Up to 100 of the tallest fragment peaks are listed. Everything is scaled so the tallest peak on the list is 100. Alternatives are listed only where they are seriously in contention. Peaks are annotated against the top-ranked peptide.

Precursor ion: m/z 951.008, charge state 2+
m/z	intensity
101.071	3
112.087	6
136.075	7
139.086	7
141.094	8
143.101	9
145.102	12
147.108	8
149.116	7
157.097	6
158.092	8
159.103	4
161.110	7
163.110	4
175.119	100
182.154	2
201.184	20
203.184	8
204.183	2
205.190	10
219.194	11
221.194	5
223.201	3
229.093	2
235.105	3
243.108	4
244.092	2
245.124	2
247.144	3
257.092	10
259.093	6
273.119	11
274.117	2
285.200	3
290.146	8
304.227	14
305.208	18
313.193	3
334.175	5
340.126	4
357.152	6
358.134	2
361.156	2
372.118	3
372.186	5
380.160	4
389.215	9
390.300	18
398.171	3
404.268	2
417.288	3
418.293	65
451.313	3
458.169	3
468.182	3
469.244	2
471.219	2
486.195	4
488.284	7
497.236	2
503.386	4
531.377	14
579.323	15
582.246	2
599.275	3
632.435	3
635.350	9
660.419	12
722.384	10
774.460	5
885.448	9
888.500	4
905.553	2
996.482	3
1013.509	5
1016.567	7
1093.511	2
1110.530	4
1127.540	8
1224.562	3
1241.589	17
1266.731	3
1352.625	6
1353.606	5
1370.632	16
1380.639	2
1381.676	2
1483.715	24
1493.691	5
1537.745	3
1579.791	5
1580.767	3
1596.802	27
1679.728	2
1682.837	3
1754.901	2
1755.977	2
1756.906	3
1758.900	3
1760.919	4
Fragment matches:
| m/z | ion |
|---|---|
| 175.119 | y1 |
| 290.146 | y2 |
| 389.215 | y3 |
| 488.284 | y4 |
| 635.350 | y5 |
| 722.384 | y6 |
| 885.448 | y7 |
| 1013.509 | y8 |
| 1127.540 | y9 |
| 1241.589 | y10 |
| 1370.632 | y11 |
| 1483.715 | y12 |
| 418.293 | b1 |
| 531.377 | b2 |
| 660.419 | b3 |
| 774.460 | b4 |
| 888.500 | b5 |
| 1016.567 | b6 |
| 158.092 | y1-NH3 |
| 273.119 | y2-NH3 |
| 372.186 | y3-NH3 |
| 996.482 | y8-NH3 |
| 1110.530 | y9-NH3 |
| 1224.562 | y10-NH3 |
| 1352.625 | y11-H2O |
| 1353.606 | y11-NH3 |
| 390.300 | a1 |
| 503.386 | a2 |
| 632.435 | a3 |
| 229.093 | internal-NN |
| 235.105 | internal-SF |
| 243.108 | internal-NQ |
| 244.092 | internal-EN |
| 247.144 | internal-FV |
| 334.175 | internal-SFV |
| 340.126 | internal-ENN-H2O |
| 357.152 | internal-NNQ |
| 358.134 | internal-ENN |
| 380.160 | internal-YSF-H2O |
| 398.171 | internal-YSF |
| 471.219 | internal-LENN |
| 486.195 | internal-ENNQ |
| 497.236 | internal-YSFV |
| 101.071 | imm. Q |
| 112.087 | imm. R-NH3 |
| 136.075 | imm. Y |
Proposed peptides: {"(itraq8)-LLENNQYSFVVDR": "99%"}
Formula: C78[13C]7H133N22[15N]O26
Theoretical neutral mass: 1899.9997 Da
Backbone bonds with an ion: 12 of 12
Source protein: Large ribosomal subunit protein uL23c (rpl23, A0T0I0)
Species: Phaeodactylum tricornutum
Measured neutral mass: 1900.001 Da

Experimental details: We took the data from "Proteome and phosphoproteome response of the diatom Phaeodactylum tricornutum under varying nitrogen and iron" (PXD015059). The origin of the sample is Phaeodactylum tricornutum. Recorded for this sample: material: cells. The proteins had been digested by trypsin. Analysis was carried out on LTQ Orbitrap Velos.